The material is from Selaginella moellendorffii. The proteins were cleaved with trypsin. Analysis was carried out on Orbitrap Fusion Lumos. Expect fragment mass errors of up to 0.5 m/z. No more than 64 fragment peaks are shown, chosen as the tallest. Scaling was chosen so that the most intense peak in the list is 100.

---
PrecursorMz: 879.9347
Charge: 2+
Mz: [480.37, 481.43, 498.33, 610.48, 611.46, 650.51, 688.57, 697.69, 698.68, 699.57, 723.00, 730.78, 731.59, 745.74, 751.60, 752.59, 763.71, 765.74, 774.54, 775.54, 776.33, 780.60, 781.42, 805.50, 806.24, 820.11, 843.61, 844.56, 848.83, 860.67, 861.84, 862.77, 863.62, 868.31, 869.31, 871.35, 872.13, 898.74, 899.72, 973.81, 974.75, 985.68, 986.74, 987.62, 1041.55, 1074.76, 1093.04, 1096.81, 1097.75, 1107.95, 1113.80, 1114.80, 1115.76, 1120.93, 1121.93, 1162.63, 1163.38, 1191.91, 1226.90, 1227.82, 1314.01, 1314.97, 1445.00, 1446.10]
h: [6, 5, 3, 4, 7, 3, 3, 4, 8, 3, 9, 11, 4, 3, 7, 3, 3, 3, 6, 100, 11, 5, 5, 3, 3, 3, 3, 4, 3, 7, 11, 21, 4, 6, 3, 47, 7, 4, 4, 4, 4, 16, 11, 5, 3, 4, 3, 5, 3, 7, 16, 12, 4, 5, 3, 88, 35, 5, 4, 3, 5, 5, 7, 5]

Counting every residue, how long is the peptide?
15 amino acid residues.

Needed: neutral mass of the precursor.
With 1.00728 as the proton mass, (m/z − 1.00728) × 2 = 1757.855 Da.

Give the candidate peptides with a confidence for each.
QSTESIQSFTNEFLK - 0.99

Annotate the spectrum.
650.51 [y(5)], 751.60 [y(6)], 898.74 [y(7)], 985.68 [y(8)], 1113.80 [y(9)], 1226.90 [y(10)], 774.54 [b(7)], 843.61 [b(8)-H2O], 844.56 [b(8)-NH3], 871.35 [p-H2O++], 752.59 [y(6) iso1], 986.74 [y(8) iso1], 1114.80 [y(9) iso1], 1227.82 [y(10) iso1]